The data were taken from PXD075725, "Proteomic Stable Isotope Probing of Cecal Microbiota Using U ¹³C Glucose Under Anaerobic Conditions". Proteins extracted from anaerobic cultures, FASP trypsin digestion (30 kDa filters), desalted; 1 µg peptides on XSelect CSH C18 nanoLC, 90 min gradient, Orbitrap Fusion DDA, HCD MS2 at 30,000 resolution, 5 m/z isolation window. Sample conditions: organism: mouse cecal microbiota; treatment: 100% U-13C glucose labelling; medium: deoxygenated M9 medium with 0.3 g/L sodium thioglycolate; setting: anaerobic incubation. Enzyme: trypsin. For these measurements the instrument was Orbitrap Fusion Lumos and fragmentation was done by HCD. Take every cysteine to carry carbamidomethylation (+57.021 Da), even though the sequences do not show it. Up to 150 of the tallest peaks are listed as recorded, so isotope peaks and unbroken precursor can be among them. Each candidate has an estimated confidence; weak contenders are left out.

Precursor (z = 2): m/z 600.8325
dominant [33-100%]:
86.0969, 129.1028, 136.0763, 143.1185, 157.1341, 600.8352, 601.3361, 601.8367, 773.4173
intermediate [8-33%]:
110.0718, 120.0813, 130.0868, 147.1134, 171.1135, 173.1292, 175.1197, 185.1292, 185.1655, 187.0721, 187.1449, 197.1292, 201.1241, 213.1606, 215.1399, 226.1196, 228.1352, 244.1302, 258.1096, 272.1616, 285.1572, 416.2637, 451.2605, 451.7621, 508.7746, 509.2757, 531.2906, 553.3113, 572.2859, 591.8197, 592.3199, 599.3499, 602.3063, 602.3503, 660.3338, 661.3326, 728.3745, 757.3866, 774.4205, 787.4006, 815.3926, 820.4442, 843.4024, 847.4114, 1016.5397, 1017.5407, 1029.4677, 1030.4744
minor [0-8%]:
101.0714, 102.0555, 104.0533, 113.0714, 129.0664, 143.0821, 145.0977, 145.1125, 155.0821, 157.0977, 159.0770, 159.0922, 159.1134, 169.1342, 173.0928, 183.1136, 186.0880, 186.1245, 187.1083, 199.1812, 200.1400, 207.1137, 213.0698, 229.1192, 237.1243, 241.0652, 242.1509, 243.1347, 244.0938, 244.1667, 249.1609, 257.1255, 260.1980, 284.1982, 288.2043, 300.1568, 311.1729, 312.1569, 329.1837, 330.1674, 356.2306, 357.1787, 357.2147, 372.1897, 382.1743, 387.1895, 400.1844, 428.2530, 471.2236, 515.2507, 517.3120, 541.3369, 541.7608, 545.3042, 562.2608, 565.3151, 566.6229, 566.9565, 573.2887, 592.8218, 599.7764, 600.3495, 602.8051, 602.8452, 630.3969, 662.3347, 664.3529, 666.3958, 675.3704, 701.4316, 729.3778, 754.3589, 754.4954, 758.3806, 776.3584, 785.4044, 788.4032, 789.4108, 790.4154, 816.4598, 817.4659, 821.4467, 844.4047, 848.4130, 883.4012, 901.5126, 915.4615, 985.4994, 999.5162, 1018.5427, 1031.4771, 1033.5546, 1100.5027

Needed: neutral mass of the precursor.
With 1.00728 as the proton mass, (m/z − 1.00728) × 2 = 1199.650 Da.

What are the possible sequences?
AIDKLEDQIR (prob. 99%)

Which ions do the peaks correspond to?
- imm(L/I), 86.0969
- imm(Q), 101.0714
- imm(E), 102.0555
- a2, 157.1341
- y1, 175.1197
- b2, 185.1292
- a3, 272.1616
- y2, 288.2043
- b3, 300.1568
- int(DQI), 357.1787
- int(IDK), 357.2147
- y3, 416.2637
- b4, 428.2530
- y7^2, 451.2605
- y7^2 13C, 451.7621
- y8^2, 508.7746
- y8^2 13C, 509.2757
- y4, 531.2906
- b5, 541.3369
- y9^2, 565.3151
- prec^2, 600.8352
- prec^2 13C, 601.3361
- prec^2 13C2, 601.8367
- y5, 660.3338
- y5 13C, 661.3326
- y5 13C2, 662.3347
- y6, 773.4173
- y6 13C, 774.4205
- b7, 785.4044
- y7, 901.5126
- y8-17, 999.5162
- y8, 1016.5397
- y8 13C, 1017.5407
- y8 13C2, 1018.5427

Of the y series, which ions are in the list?
y1, y2, y3, y4, y5, y6, y7, y8 and y9.